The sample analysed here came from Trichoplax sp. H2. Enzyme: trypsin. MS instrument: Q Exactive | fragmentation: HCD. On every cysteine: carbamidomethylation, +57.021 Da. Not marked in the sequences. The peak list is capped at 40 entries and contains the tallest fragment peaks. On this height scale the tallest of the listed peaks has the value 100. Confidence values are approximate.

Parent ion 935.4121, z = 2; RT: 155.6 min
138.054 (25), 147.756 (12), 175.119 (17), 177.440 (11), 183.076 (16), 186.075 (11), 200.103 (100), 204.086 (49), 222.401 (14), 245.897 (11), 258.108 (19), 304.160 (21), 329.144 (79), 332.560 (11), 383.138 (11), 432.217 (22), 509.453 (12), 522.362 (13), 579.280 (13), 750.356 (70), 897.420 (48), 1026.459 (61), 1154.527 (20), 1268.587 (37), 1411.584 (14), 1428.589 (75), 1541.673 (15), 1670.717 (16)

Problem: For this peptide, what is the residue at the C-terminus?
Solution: Arginine, i.e. R.

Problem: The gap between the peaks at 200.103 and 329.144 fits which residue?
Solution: Difference 129.041, in line with glutamate (E) (residue mass 129.043).

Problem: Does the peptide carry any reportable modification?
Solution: No, none to report.

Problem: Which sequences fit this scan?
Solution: {"AQEICNQEFGNFQER": "99%"}

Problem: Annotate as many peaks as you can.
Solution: 175.119 [y1], 304.160 [y2], 432.217 [y3], 579.280 [y4], 750.356 [y6], 897.420 [y7], 1026.459 [y8], 1154.527 [y9], 1428.589 [y11], 1541.673 [y12], 1670.717 [y13], 200.103 [b2], 329.144 [b3], 1411.584 [y11-NH3], 183.076 [b2-NH3], 258.108 [QE internal]

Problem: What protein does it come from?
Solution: Protein FAM136A (TRIADDRAFT_58554, B3S309, Trichoplax adhaerens), residues 135 to 149.

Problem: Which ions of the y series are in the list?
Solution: y1, y2, y3, y4, y6, y7, y8, y9, y11, y12 and y13.